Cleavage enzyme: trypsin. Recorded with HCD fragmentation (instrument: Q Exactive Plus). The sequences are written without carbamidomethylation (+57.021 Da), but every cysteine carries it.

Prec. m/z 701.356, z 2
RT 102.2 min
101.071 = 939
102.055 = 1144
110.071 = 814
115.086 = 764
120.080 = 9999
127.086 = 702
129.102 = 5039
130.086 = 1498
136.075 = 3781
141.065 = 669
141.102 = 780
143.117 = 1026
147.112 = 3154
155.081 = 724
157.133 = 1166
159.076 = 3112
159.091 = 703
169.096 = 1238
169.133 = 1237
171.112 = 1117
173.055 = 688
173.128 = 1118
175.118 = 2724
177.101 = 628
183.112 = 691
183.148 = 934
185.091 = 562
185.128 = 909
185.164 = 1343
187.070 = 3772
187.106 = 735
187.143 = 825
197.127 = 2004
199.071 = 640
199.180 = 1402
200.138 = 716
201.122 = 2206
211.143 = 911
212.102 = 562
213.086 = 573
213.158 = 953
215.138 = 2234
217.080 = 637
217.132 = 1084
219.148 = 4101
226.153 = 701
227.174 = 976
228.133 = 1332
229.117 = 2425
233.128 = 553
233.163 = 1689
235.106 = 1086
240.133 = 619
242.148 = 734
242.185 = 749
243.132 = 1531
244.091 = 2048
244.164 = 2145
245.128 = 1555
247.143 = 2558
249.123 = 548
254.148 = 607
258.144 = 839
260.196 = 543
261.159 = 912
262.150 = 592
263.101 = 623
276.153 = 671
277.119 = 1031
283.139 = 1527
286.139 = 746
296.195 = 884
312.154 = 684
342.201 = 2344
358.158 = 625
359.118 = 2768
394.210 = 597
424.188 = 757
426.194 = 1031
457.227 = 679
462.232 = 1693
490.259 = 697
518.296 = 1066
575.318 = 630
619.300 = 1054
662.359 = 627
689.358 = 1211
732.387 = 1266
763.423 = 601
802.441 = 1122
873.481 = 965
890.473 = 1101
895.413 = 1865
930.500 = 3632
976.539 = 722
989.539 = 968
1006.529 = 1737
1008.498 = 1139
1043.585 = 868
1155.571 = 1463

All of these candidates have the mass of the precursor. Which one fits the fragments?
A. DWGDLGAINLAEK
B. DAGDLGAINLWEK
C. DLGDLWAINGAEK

Candidate B, DAGDLGAINLWEK. The b and y ions that match come to 3 for A, 12 for B and 4 for C.

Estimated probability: 99%
Peak assignments: 102.055: Imm-E, 129.102: y(1)-H2O, 130.086: y(1)-NH3, 147.112: y(1), 159.076: a(2), 159.091: Imm-W, 187.070: b(2), 242.148: LGA internal, 244.091: b(3), 258.144: y(2)-H2O, 276.153: y(2), 286.139: GDL internal, 359.118: b(4), 462.232: y(3), 575.318: y(4), 689.358: y(5), 802.441: y(6), 873.481: y(7), 930.500: y(8), 1043.585: y(9)